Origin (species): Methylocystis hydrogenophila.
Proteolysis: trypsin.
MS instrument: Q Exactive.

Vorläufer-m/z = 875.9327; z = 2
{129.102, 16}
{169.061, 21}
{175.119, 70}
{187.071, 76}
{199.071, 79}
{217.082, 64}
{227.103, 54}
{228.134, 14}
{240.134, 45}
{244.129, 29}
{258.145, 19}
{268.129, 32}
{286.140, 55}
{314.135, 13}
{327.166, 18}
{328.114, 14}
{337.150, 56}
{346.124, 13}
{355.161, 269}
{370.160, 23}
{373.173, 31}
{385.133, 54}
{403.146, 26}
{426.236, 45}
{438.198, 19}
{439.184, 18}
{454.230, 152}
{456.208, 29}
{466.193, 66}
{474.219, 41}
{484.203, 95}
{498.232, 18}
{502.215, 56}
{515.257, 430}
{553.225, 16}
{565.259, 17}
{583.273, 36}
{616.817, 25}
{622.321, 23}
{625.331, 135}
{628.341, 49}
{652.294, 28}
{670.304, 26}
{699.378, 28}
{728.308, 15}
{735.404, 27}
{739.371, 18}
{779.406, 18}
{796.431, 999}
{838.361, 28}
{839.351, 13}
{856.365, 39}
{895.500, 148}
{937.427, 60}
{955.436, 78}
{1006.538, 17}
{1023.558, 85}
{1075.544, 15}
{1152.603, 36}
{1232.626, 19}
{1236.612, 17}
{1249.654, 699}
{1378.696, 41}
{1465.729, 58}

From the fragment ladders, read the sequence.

Precursor (2+) at m/z 875.9327: neutral mass 1749.851 Da.

y series | from C-terminus | start H2O + H+ (19.018):
y1 175.119: +156.101 = R
y ion 515.257: +340.138 = a stretch that the mass alone does not identify
y ion 628.341: +113.084 = L/I
y ion 699.378: +71.037 = A
y ion 796.431: +97.053 = P
y ion 895.500: +99.069 = V
y ion 1023.558: +128.058 = Q
y ion 1152.603: +129.045 = E
y ion 1249.654: +97.051 = P
y ion 1378.696: +129.042 = E
y ion 1465.729: +87.033 = S
Subtracting the last y ion from MH+: 285.13 = a mass that would fit E + R, or V + W

b series (read from the N-terminus; start 1.007, a proton):
b ion 187.071: +186.064 = a mass that would fit W, or A + D, or E + G
b ion 286.140: +99.069 = V
b ion 373.173: +87.033 = S
b ion 502.215: +129.042 = E
b ion 728.308: +226.093 = a mass that would fit E + P
b ion 856.365: +128.057 = Q
b ion 955.436: +99.071 = V
b ion 1236.612: +281.176 = a stretch that the mass alone does not identify

Partial sequence: <186.064>VSEPEQVPAL<340.138>R. I and L are not distinguished.

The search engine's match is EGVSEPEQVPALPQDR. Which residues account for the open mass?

186.064 Da is EG, whose residues add up to 186.064.
340.138 Da is PQD, whose residues add up to 340.138.
The peptide's calculated mass is 1749.853 Da.

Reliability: 0.99
Ions assigned: 169.06 = b(2)-H2O; 175.12 = y(1); 187.07 = b(2); 199.07 = internal SE-H2O; 217.08 = internal SE; 227.10 = internal EP; 228.13 = internal QV; 244.13 = internal GVS; 258.15 = a(3); 268.13 = b(3)-H2O; 286.14 = b(3); 314.14 = internal SEP; 355.16 = b(4)-H2O; 373.17 = b(4); 454.23 = internal PEQV; 474.22 = a(5); 484.20 = b(5)-H2O; 498.23 = y(4)-NH3; 502.22 = b(5); 515.26 = y(4); 616.82 = y(11)-NH3 2+; 622.32 = internal PEQVPA; 625.33 = y(11) 2+; 628.34 = y(5); 699.38 = y(6); 728.31 = b(7); 779.41 = y(7)-NH3; 796.43 = y(7); 838.36 = b(8)-H2O; 856.37 = b(8); 895.50 = y(8); 937.43 = b(9)-H2O; 955.44 = b(9); 1006.54 = y(9)-NH3; 1023.56 = y(9); 1152.60 = y(10); 1232.63 = y(11)-NH3; 1236.61 = b(12); 1249.65 = y(11); 1378.70 = y(12); 1465.73 = y(13)